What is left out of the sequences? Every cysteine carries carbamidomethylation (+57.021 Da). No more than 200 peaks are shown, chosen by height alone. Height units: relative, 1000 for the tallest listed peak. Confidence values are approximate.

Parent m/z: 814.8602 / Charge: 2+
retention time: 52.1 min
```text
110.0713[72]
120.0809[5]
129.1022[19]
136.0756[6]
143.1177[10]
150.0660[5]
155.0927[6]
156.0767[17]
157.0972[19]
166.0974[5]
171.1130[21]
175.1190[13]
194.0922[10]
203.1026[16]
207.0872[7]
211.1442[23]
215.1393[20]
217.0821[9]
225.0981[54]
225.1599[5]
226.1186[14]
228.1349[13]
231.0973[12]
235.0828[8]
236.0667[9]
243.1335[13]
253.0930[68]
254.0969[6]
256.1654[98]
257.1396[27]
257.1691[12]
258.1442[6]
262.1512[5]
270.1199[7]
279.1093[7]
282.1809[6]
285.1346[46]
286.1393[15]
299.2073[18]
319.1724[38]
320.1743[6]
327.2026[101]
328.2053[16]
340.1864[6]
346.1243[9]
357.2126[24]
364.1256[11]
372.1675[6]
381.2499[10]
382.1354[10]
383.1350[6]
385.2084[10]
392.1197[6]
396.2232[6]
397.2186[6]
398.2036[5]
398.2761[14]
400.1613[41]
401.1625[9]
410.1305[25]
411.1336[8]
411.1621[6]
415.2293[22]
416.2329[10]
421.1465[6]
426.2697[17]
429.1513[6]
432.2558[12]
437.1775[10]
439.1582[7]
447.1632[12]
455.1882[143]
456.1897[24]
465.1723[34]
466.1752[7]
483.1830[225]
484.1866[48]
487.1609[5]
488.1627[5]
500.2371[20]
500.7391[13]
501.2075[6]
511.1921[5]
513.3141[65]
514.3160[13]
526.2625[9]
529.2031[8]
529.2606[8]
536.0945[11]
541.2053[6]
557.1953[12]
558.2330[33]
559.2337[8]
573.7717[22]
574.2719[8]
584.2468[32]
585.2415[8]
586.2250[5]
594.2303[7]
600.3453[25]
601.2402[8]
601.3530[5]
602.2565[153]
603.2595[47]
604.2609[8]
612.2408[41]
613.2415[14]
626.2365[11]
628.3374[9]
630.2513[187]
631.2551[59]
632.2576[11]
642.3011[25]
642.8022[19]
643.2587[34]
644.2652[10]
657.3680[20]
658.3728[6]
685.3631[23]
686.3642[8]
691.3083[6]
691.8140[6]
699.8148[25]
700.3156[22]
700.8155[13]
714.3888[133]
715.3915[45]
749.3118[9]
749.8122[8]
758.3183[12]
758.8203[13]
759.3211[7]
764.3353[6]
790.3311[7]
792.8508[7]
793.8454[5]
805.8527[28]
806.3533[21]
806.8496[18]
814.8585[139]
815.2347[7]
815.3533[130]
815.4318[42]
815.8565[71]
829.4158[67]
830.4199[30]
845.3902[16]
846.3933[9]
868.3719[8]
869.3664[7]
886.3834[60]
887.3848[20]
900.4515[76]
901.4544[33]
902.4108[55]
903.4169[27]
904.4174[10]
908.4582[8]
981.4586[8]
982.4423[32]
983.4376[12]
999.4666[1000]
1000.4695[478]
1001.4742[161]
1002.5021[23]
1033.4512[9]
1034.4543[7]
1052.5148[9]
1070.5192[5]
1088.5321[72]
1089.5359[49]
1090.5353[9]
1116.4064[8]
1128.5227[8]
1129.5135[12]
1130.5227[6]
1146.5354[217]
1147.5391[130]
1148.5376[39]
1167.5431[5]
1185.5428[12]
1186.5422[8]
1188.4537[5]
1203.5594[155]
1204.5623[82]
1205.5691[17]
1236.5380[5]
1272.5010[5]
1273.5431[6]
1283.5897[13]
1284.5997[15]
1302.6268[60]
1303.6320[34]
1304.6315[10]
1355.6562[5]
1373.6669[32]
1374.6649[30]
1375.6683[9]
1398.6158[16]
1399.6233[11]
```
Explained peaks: y3 +PQL at 357.2126, y4 +R at 513.3141, y5 +D at 628.3374, y6 +G at 685.3631, y7 +C at 845.3902, y8 +G at 902.4108, y9 +P at 999.4666, y9^2 at 500.2371, y10 +F at 1146.5354, y10^2 at 573.7717, y11 +H at 1283.5897, y11^2 at 642.3011, y12 +D at 1398.6158, y12^2 at 699.8148, y13^2 +E at 764.3353, b2 +TE at 231.0973, b3 +D at 346.1243, b4 +H at 483.1830, b5 +F at 630.2513, b10 at 1116.4064, b11 +R at 1272.5010, b13^2 +PQ at 749.3118, y2-17 at 243.1335, y3-17 at 340.1864, y9-18 at 981.4586, y9-17 at 982.4423, y10-18 at 1128.5227, y10-17 at 1129.5135, b4-18 at 465.1723, b5-18 at 612.2408, a2 at 203.1026, a4 at 455.1882, a5 at 602.2565, precursor-18^2 at 805.8527, precursor^2 at 814.8585, int(DH-28) at 225.0981, int(PQ) at 226.1186, int(DH) at 253.0930, int(HF-28) at 257.1396, int(HF) at 285.1346, int(EDH-18) at 364.1256, int(EDH) at 382.1354, int(DHF) at 400.1613, int(PGCGD) at 487.1609, int(EDHF) at 529.2031, int(PGCGDR) at 643.2587, H immonium at 110.0713, F immonium at 120.0809, int(DH) isotope at 254.0969, int(HF-28) isotope at 258.1442, int(HF) isotope at 286.1393, int(DHF) isotope at 401.1625, a4 isotope at 456.1897, b4-18 isotope at 466.1752, b4 isotope at 484.1866, y9^2 isotope at 500.7391, y4 isotope at 514.3160, y10^2 isotope at 574.2719, a5 isotope at 603.2595, a5 2nd isotope at 604.2609, b5-18 isotope at 613.2415, b5 isotope at 631.2551, b5 2nd isotope at 632.2576, y11^2 isotope at 642.8022, int(PGCGDR) isotope at 644.2652, y6 isotope at 686.3642, y12^2 isotope at 700.3156, y12^2 2nd isotope at 700.8155, b13^2 isotope at 749.8122, precursor-18^2 isotope at 806.3533, precursor-18^2 2nd isotope at 806.8496, precursor^2 isotope at 815.3533, precursor^2 2nd isotope at 815.8565, y7 isotope at 846.3933, y8 isotope at 903.4169, y8 2nd isotope at 904.4174, y9-17 isotope at 983.4376, y9 isotope at 1000.4695, y9 2nd isotope at 1001.4742, y10-17 isotope at 1130.5227, y10 isotope at 1147.5391, y10 2nd isotope at 1148.5376, y11 isotope at 1284.5997, y12 isotope at 1399.6233
Peptide matches:
1. TEDHFPGCGDRPQL, almost certain
Elemental formula: C68H101N21O24S
Monoisotopic mass: 1627.7049 Da
Error: +0.6 ppm
Intensity explained: 67%
Cleavages seen: 12 of 13
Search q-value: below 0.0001
From protein: Biogenesis of lysosome-related organelles complex 1 subunit 4 (Bloc1s4, Q8VED2)
Position in protein: 202-215
Species: Mus musculus

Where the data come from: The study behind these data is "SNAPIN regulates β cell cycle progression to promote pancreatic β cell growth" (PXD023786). Species sampled: Mus musculus. The enzyme used for digestion was trypsin. MS/MS on Orbitrap Fusion Lumos, fragmentation by HCD.